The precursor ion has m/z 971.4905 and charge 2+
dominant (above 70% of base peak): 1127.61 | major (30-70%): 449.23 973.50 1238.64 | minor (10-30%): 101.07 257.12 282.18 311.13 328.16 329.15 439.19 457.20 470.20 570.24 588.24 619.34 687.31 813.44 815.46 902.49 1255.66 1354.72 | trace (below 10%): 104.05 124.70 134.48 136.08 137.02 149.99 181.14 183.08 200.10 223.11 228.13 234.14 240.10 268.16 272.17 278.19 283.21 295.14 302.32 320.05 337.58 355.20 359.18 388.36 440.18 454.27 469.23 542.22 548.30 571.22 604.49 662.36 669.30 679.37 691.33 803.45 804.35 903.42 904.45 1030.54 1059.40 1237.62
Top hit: QAQQ(+0.98)MVQPQSPVAVSQSK
P(correct): 65%
Runners-up: Q(+0.98)AQQMVQPQSPVAVSQSK, 15%; QAQ(+0.98)QMVQPQSPVAVSQSK, 15%
From protein: Fibronectin (FN1, P02751); Taxon: Homo sapiens; Measured neutral mass: 1940.966 Da
Identified fragments, taking the likeliest candidate: 101.07 a_1, 104.05 imm. M, 183.08 b_2-17, 200.10 b_2, 228.13 internal VQ, 234.14 y_2, 268.16 internal PVA, 311.13 b_3-17, 328.16 b_3, 329.15 internal AQQ(+0.98), 355.20 internal SPVA, 439.19 b_4-18, 449.23 y_4, 454.27 internal PVAVS, 457.20 b_4, 548.30 y_5, 570.24 b_5-18, 571.22 b_5-17, 588.24 b_5, 619.34 y_6, 669.30 b_6-18, 687.31 b_6, 815.46 y_8, 902.49 y_9, 1030.54 y_10, 1127.61 y_11, 1238.64 y_12-17, 1255.66 y_12, 1354.72 y_13

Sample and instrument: In terms of species, the sample is from Homo sapiens. Sample conditions: material: cultured cells; method: SILAC triplex (light, medium, heavy), Q Exactive HCD DDA; mixed cell types: embryonic stem cells, embryonic stem cell-derived MSC, bone marrow-derived MSC; extract: cytosolic protein fraction; fraction: 5. Enzyme used for proteolysis: trypsin. Fragmentation technique: HCD.